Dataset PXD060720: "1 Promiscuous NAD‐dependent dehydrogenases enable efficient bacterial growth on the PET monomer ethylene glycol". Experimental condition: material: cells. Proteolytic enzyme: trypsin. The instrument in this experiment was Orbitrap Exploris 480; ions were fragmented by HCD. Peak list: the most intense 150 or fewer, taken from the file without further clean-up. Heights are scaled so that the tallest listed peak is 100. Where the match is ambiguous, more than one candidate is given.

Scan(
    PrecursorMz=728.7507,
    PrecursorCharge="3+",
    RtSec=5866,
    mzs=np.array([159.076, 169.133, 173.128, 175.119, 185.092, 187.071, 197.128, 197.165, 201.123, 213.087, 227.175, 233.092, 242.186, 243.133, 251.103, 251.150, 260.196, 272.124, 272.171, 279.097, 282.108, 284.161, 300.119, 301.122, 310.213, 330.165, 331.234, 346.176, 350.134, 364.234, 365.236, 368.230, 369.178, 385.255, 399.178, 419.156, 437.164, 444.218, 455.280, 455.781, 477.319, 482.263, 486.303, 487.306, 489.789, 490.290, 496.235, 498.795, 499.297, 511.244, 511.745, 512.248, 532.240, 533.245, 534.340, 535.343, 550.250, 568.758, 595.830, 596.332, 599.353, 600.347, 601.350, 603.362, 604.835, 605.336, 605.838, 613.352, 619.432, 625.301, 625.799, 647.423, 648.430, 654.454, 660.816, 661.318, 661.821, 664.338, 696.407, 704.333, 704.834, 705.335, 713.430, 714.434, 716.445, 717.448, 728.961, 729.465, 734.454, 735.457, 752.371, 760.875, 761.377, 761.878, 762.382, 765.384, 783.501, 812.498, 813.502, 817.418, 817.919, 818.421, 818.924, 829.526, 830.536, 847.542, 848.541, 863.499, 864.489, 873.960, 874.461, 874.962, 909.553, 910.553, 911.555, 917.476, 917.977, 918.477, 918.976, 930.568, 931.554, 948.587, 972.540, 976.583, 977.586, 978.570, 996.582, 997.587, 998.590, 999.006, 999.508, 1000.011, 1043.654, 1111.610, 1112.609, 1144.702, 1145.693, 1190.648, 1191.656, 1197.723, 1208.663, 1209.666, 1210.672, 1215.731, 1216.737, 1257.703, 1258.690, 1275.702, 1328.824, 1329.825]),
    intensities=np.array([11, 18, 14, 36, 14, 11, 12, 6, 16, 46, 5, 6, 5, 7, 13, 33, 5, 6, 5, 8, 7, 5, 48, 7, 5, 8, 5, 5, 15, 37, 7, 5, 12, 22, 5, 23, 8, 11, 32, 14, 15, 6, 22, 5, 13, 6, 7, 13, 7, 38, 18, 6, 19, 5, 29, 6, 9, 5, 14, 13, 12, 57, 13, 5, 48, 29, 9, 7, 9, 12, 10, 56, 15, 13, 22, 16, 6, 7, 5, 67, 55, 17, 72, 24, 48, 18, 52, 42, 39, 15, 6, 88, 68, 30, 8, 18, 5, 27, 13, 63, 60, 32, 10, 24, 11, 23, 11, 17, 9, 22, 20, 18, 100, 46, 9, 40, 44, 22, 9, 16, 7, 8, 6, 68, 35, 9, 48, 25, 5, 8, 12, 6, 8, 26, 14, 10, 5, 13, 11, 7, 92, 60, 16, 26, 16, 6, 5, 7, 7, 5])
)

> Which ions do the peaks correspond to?
169.133,internal PV-CO
173.128,internal IS-CO
175.119,y1
185.092,internal SP
197.128,internal PV
201.123,internal IS
213.087,internal PD
227.175,internal LL
243.133,internal LE
251.150,b2
282.108,internal PDS-H2O
284.161,internal SPV
300.119,internal PDS
301.122,internal PDS isotope
310.213,internal PVL
330.165,internal SLE
364.234,b3
365.236,b3 isotope
368.230,y3-NH3
385.255,y3
455.280,y8(2+)
455.781,y8(2+) isotope
477.319,b4
486.303,y4
487.306,y4 isotope
489.789,y9-H2O(2+)
490.290,y9-H2O(2+) isotope
498.795,y9(2+)
499.297,y9(2+) isotope
534.340,b5
535.343,b5 isotope
595.830,y11-H2O(2+)
596.332,y11-H2O(2+) isotope
600.347,y5
601.350,y5 isotope
604.835,y11(2+)
605.336,y11(2+) isotope
605.838,y11(2+) 2nd isotope
619.432,a6
647.423,b6
648.430,b6 isotope
696.407,y6-NH3
713.430,y6
714.434,y6 isotope
716.445,b7-H2O
717.448,b7-H2O isotope
734.454,b7
735.457,b7 isotope
812.498,y7
813.502,y7 isotope
829.526,b8-H2O
830.536,b8-H2O isotope
847.542,b8
848.541,b8 isotope
909.553,y8
910.553,y8 isotope
911.555,y8 2nd isotope
948.587,a9
976.583,b9
977.586,b9 isotope
978.570,y9-H2O
996.582,y9
997.587,y9 isotope
998.590,y9 2nd isotope
1111.610,y10
1112.609,y10 isotope
1190.648,y11-H2O
1191.656,y11-H2O isotope
1208.663,y11
1209.666,y11 isotope
1210.672,y11 2nd isotope
1275.702,b12

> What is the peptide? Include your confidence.
LHLLGISLEPDSPVLNTPLR (very high)
Probable co-eluting peptide: KIATLFEPLLALK/2 at m/z 728.96, with b2 242.186, y2 260.196, y3 331.234, y6 654.454, y7 783.501, y8 930.568, y9 1043.654, y10 1144.702, b11 1197.723, y11 1215.731, y12 1328.824